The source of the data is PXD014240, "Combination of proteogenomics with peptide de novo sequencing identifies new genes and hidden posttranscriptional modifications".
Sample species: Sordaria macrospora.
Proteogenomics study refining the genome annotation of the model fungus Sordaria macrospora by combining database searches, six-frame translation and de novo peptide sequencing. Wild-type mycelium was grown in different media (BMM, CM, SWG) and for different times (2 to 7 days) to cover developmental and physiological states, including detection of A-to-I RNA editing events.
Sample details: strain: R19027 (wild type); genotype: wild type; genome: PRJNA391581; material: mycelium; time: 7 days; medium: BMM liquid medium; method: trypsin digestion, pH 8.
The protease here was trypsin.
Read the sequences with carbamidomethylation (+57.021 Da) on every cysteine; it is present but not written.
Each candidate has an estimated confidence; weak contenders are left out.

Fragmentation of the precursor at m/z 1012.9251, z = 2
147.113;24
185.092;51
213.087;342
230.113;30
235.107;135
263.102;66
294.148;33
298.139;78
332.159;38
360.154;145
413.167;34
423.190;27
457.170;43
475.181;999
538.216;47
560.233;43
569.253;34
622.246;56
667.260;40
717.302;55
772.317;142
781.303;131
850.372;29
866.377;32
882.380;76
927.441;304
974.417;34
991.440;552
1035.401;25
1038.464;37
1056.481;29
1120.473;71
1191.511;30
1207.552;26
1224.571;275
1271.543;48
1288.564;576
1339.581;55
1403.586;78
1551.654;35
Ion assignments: 147.11 [y1]; 185.09 [internal-PD-28]; 213.09 [internal-PD]; 235.11 [a2]; 263.10 [b2]; 294.15 [y2]; 298.14 [internal-PAE]; 332.16 [a3]; 360.15 [b3]; 413.17 [internal-DPAE]; 423.19 [y3]; 457.17 [b4-18]; 475.18 [b4]; 538.22 [y4]; 569.25 [internal-PINED]; 622.25 [b5]; 667.26 [y5]; 717.30 [y6-64]; 781.30 [y6]; 927.44 [y8-64]; 974.42 [y8-17]; 991.44 [y8]; 1056.48 [y9-64]; 1120.47 [y9]; 1191.51 [y10]; 1224.57 [y11-64]; 1271.54 [y11-17]; 1288.56 [y11]; 1403.59 [y12]
Suggested sequence: DFPDFDPAEPINEDEM[Oxidation]K (almost certain, 99%)
Modifications: oxidation on M16; Chemical formula: C88H125N19O34S; Calculated mass: 2023.8357 Da; Matched intensity: 89%; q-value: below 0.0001; Source protein: Protein PBDC1 homolog (SMACR_08614, A0A8S8ZHK7); Protein's organism: Sordaria macrospora; Observed mass: 2023.836 Da